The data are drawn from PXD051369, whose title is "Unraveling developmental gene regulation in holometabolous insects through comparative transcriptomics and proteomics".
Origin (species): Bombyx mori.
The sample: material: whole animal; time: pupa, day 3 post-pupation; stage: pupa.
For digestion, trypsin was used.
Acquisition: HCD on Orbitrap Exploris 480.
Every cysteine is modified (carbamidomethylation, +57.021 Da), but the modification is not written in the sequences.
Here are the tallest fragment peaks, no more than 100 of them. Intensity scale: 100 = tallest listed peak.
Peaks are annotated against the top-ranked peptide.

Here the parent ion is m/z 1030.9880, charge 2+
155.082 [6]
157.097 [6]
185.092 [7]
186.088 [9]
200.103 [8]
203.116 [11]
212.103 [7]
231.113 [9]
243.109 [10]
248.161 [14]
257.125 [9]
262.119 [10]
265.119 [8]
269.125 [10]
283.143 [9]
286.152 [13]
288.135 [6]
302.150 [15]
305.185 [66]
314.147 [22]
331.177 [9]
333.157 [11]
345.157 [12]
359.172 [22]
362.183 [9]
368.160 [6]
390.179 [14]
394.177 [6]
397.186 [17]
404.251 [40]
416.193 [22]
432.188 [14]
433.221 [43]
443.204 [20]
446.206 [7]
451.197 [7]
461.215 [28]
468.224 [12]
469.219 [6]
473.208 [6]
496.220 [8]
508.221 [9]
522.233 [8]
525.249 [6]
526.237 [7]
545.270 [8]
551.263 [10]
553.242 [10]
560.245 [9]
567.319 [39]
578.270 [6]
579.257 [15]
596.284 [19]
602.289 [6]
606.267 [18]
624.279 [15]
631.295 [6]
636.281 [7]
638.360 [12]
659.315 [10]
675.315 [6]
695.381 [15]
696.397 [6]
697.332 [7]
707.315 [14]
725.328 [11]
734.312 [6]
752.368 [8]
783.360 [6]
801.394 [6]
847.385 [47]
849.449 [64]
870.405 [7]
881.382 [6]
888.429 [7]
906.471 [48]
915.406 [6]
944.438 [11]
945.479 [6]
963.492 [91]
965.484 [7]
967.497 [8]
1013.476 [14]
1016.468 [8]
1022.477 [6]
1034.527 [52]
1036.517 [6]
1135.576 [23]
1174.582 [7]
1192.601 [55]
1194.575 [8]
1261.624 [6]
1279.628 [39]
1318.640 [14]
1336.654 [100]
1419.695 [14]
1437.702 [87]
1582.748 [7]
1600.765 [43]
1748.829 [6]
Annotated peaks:
* 1336.654 = y16
* 963.492 = y11
* 1437.702 = y17
* 305.185 = y3
* 849.449 = y9
* 1192.601 = y14
* 1034.527 = y12
* 906.471 = y10
* 1600.765 = y18
* 433.221 = a6
* 404.251 = y4
* 1279.628 = y15
* 567.319 = y5
* 461.215 = b6
* 1135.576 = y13
* 314.147 = b5
* 443.204 = b6-H2O
* 596.284 = a7
* 606.267 = b7-H2O
* 695.381 = y7
* 624.279 = b7
* 248.161 = y2
* 1419.695 = y17-H2O
* 1318.640 = y16-H2O
* 707.315 = b8-H2O
* 286.152 = a5
* 725.328 = b8
* 333.157 = internal AGGF
* 262.119 = internal GGF
* 269.125 = internal GGPG
* 283.143 = internal AGGP
* 186.088 = internal AGG
* 257.125 = b4
* 265.119 = internal YT
* 200.103 = b3
* 545.270 = internal PGGAYV
* 1582.748 = y18-H2O
* 212.103 = internal GGP
* 697.332 = a8
* 446.206 = internal PGGAY
* 1174.582 = y14-H2O
* 157.097 = internal VG
* 155.082 = internal GP
* 1261.624 = y15-H2O
* 1022.477 = precursor-NH3++
* 368.160 = internal GFY
* 945.479 = y11-H2O
Putative peptide: GAAGGFYTGSGTAGGPGGAYVGTK (near certain)
PTMs: none | Theoretical neutral mass: 2059.9599 Da | Precursor error: +0.7 ppm | Explained intensity: 69%